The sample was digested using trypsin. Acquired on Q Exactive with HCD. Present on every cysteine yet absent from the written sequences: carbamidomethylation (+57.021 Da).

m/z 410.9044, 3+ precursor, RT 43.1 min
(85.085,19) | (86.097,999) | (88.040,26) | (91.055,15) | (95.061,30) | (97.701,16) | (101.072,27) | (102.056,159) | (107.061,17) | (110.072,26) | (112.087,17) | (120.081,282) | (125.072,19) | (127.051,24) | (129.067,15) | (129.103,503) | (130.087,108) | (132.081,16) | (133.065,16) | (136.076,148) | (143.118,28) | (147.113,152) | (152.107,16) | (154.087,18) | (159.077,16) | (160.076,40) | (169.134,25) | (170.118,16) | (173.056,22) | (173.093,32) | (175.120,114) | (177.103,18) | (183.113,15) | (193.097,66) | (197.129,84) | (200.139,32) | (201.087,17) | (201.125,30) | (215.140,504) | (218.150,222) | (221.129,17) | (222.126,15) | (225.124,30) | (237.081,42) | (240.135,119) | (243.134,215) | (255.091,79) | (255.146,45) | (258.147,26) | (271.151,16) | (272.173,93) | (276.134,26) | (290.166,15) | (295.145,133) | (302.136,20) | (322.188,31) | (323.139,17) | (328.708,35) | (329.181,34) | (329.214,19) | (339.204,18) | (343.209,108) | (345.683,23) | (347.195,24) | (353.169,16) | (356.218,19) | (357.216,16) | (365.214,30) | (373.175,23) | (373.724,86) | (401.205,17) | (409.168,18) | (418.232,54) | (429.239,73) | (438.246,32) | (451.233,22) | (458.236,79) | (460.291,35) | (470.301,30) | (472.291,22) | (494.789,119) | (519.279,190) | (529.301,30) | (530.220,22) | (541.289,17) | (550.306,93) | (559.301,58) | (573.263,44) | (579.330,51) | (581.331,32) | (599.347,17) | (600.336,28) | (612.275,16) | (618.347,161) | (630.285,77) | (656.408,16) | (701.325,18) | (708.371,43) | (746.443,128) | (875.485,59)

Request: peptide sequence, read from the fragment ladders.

Precursor (3+) at m/z 410.9044: neutral mass 1229.691 Da.

y series (read from the C-terminus; start 19.018, water plus a proton):
y1 147.113: +128.095 = K
y2 218.150: +71.037 = A
y3 347.195: +129.045 = E
y4 418.232: +71.037 = A
y5 519.279: +101.047 = T
y6 618.347: +99.068 = V
y7 746.443: +128.096 = K
y8 875.485: +129.042 = E
Subtracting the last y ion from MH+: 355.21 = an unread stretch

b fragments, read from the N-terminus, starting with one proton (1.007):
b2 243.134: +242.127 = tentatively E + L/I, or K + N, order unknown
b3 356.218: +113.084 = L/I

Putting the steps together: {242.127}LEKVTAEAK. This is not a full sequence. Leu and Ile weigh the same, so both are written L.

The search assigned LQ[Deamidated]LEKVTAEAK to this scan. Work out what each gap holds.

LQ[Deamidated] weighs 242.127, for the gap of 242.127.
Its calculated mass is 1229.687 Da, and the precursor gives 1229.691.

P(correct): 99%
Interpreted peaks: 86.097 -> imm(L/I); 102.056 -> imm(E); 129.103 -> y1-H2O; 130.087 -> y1-NH3; 147.113 -> y1; 173.093 -> int. TA; 200.139 -> y2-H2O; 201.087 -> int. AE; 201.125 -> y2-NH3; 215.140 -> a2; 218.150 -> y2; 225.124 -> b2-H2O; 240.135 -> int. EK-H2O; 243.134 -> b2; 258.147 -> int. EK; 302.136 -> int. TAE; 329.181 -> y3-H2O; 339.204 -> int. EKV-H2O; 347.195 -> y3; 356.218 -> b3; 357.216 -> int. EKV; 365.214 -> y7-NH3^2+; 373.175 -> int. TAEA; 373.724 -> y7^2+; 401.205 -> y4-NH3; 418.232 -> y4; 429.239 -> y8-H2O^2+; 438.246 -> y8^2+; 470.301 -> int. LEKV; 494.789 -> y9^2+; 519.279 -> y5; 550.306 -> y10-H2O^2+; 600.336 -> y6-H2O; 618.347 -> y6; 746.443 -> y7; 875.485 -> y8